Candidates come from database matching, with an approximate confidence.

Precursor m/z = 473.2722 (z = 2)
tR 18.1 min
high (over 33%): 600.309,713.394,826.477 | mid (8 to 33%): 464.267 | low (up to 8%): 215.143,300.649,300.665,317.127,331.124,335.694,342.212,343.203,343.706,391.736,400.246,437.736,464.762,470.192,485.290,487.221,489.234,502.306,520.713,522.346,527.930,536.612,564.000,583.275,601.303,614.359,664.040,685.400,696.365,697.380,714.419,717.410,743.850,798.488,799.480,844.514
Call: LRSQDLLT (fairly confident, 90%)
Chemical formula: C40H72N12O14
Monoisotopic mass: 944.5291 Da
Error: +0.8 ppm
From protein: Cytochrome P450 2F2 (Cyp2f2, P33267)
Precursor neutral mass: 944.530 Da
Assigned peaks:
- y(2)-H2O, 215.143
- SQD internal, 331.124
- parent-H2O²⁺, 464.267
- parent-NH3²⁺, 464.762
- b(4), 485.290
- b(5)-NH3, 583.275
- b(5), 600.309
- a(6), 685.400
- b(6)-NH3, 696.365
- b(6), 713.394
- a(7), 798.488
- b(7), 826.477

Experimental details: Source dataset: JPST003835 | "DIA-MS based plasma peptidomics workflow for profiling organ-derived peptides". Sample source (organism): Mus musculus. Sample conditions: material: liver; extract: endogenous peptide extract. Sample preparation did not include digestion with a protease. MS used: timsTOF HT.